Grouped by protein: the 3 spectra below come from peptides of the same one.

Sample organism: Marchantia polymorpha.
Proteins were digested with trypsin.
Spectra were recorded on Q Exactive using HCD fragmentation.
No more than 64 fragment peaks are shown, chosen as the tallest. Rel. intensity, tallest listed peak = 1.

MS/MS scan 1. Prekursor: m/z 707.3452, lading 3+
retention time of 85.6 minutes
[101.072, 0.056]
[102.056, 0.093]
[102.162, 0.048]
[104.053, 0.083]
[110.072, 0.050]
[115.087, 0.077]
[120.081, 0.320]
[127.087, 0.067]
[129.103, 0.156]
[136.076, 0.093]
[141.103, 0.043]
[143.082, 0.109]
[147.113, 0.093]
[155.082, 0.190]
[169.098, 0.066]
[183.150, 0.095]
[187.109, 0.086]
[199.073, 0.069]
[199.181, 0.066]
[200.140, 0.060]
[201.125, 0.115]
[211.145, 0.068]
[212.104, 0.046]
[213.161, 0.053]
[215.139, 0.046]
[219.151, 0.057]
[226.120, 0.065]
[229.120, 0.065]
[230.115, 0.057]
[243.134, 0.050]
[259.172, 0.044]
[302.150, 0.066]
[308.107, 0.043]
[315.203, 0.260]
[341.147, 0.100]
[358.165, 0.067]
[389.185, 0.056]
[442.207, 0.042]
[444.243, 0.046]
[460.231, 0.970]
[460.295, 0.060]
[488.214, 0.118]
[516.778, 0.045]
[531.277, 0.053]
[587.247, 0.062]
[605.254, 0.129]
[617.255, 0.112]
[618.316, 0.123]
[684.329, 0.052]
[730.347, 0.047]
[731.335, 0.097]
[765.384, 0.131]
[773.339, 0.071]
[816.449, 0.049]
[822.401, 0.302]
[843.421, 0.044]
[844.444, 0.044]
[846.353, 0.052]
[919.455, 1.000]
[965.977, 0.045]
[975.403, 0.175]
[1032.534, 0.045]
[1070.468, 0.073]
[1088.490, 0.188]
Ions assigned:
imm. E 102.056
a2 115.087
imm. F 120.081
int. PG-CO 127.087
y1-H2O 129.103
int. PA-CO 141.103
b2 143.082
y1 147.113
int. PG 155.082
int. PA 169.098
int. LP-CO 183.150
y2-H2O 200.140
y2-NH3 201.125
int. LP 211.145
b3-H2O 212.104
int. EL-CO 215.139
int. PAG 226.120
b3 230.115
int. EL 243.134
int. PGF 302.150
y3 315.203
b4-H2O 341.147
int. PGFS 389.185
y4 444.243
y9(2+) 460.231
int. PAGFD 488.214
y10(2+) 516.778
y5 531.277
int. PGFSSE 605.254
int. PAGFDE 617.255
y6 618.316
b8 731.335
y7 765.384
y8 822.401
b9 846.353
y9 919.455
b10 975.403
y10 1032.534
b11-H2O 1070.468
b11 1088.490
Matches:
* AASEPAGFDELLPGFSSEPAK, near certain

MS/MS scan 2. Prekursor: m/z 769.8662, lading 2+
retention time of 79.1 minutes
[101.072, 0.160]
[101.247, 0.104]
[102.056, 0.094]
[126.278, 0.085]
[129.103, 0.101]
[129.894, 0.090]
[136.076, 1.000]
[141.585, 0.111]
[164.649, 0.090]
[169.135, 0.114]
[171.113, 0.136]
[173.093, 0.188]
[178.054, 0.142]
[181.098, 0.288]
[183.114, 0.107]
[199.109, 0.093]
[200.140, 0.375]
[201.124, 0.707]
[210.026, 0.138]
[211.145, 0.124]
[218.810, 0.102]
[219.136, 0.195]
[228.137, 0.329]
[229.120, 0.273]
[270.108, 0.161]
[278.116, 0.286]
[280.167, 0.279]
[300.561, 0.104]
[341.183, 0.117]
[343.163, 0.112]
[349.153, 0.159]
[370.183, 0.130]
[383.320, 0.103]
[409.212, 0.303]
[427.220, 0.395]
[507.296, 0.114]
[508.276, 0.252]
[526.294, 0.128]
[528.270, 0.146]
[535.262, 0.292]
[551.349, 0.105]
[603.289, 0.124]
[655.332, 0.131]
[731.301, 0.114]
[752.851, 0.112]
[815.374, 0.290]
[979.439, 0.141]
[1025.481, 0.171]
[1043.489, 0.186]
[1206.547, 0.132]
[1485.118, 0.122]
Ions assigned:
imm. E 102.056
imm. Y 136.076
a2 201.124
y2 219.136
b2 229.120
int. AYN 349.153
b4-H2O 409.212
b4 427.220
b5-H2O 508.276
b5 526.294
int. PTVET 528.270
b6 655.332
b10-H2O 1025.481
b10 1043.489
b11 1206.547
Matches:
* DLPTVETSEAYNIS, near certain

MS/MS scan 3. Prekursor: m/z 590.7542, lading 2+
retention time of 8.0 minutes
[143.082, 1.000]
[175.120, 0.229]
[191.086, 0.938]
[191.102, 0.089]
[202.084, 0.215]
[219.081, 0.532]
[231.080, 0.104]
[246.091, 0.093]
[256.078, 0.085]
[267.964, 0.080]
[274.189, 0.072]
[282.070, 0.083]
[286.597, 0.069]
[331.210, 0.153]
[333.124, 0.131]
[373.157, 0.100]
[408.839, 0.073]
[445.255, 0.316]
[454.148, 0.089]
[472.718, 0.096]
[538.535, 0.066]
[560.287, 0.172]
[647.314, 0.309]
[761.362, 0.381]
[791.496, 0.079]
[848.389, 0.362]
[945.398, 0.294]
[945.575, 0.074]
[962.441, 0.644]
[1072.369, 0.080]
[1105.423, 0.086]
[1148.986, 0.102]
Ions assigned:
y1 175.120
a2 191.086
int. NS 202.084
b2 219.081
int. MN 246.091
y2 274.189
y3 331.210
b3 333.124
y4 445.255
y9-H2O(2+) 472.718
y5 560.287
y6 647.314
y7 761.362
y8 848.389
y9-NH3 945.398
y9 962.441
Matches:
* SMNSNSDNGVR, near certain

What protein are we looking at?
J domain-containing protein (AXG93_2189s1230, A0A176WQV3).

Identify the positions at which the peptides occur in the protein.
AASEPAGFDELLPGFSSEPAK (193-213), DLPTVETSEAYNIS (344-357), SMNSNSDNGVR (766-776).

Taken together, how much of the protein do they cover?
They cover 46 of 949 residues (5%).